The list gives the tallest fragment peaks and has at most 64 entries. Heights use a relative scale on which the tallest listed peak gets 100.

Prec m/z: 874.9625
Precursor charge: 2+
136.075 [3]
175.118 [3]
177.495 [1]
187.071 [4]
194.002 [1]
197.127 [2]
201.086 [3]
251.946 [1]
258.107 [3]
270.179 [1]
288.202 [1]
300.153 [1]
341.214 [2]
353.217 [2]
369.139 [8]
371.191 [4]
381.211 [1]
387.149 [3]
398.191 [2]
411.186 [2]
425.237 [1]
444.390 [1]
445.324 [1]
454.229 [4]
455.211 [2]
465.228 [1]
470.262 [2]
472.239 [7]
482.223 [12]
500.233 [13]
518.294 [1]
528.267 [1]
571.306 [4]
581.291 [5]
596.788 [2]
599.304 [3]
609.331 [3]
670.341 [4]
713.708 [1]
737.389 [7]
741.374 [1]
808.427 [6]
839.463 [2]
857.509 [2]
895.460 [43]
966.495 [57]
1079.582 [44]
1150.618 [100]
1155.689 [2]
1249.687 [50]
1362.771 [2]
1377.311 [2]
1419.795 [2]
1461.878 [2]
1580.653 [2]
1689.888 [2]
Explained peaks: 175.118 y1 +R | 288.202 y2 +L | 609.331 y5 +GTY | 737.389 y6 +Q | 808.427 y7 +A | 895.460 y8 +S | 966.495 y9 +A | 1079.582 y10 +L | 1150.618 y11 +A | 1249.687 y12 +V | 1362.771 y13 +L | 1419.795 y14 +G | 201.086 b2 +EA | 387.149 b4 +EG | 500.233 b5 +L | 599.304 b6 +V | 670.341 b7 +A | 369.139 b4-H2O | 482.223 b5-H2O | 581.291 b6-H2O | 472.239 a5 | 571.306 a6 | 187.071 int. EG | 258.107 int. AEG | 270.179 int. GLV | 300.153 int. EGL | 371.191 int. AEGL | 136.075 imm. Y
First choice: EAEGLVALASAQGTYLR (prob. 99%)
Modifications: none
Precursor error: -0.0 ppm
Bonds covered: 13 of 16
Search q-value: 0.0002
Observed mass: 1747.910 Da
Order taken from the database: E1-A2, G13-Y15

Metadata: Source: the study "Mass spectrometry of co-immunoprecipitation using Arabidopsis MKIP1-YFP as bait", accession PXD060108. The sample originates from Arabidopsis thaliana. Recorded for this sample: strain: Col-0; extract: anti-YFP co-immunoprecipitate. Protein cleavage by trypsin. Spectra from Q Exactive. Where isotope peaks gave a fragment's charge, it was converted to its singly charged m/z.